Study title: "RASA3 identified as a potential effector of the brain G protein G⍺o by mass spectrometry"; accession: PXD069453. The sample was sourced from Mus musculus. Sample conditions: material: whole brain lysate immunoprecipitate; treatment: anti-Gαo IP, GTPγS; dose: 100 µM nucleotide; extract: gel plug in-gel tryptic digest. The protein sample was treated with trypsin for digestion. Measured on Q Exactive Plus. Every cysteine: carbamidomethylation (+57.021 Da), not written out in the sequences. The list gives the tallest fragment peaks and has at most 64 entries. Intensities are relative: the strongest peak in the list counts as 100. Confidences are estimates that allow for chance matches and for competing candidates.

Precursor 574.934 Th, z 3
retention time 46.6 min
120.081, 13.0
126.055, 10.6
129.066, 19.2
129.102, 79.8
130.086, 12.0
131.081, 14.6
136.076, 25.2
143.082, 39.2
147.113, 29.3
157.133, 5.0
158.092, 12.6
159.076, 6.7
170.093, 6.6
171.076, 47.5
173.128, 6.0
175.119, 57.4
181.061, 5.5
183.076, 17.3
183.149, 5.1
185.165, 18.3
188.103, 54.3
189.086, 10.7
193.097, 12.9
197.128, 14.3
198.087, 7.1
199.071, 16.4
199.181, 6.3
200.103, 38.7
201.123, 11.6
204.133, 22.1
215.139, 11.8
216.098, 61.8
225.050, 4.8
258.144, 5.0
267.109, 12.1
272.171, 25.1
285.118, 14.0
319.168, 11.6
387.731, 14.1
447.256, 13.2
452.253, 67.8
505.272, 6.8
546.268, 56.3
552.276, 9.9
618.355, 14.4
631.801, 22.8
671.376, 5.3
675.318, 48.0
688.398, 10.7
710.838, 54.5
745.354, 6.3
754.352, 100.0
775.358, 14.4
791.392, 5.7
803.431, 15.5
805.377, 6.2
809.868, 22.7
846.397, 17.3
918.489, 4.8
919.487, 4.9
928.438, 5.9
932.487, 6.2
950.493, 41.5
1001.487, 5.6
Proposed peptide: NTSASDEDERLSVGSR (prob. 0.99)
Mods: none | Chemical formula: C66H111N23O31 | Explained intensity: 49% | Order taken from the database: N1-T2, D6-D8, S12-V13, G14-S15
Fragment annotation:
131.081 int(SA-CO)
158.092 y1-NH3
159.076 int(SA)
171.076 int(TS-H2O)
173.128 int(LS-CO)
175.119 y1
188.103 a2
189.086 int(TS)
198.087 b2-H2O
199.071 b2-NH3
201.123 int(LS)
216.098 b2
285.118 b3-H2O
319.168 y3
387.731 y7²⁺
452.253 y8²⁺
505.272 y5
618.355 y6
631.801 y11²⁺
675.318 y12²⁺
710.838 y13²⁺
754.352 y14²⁺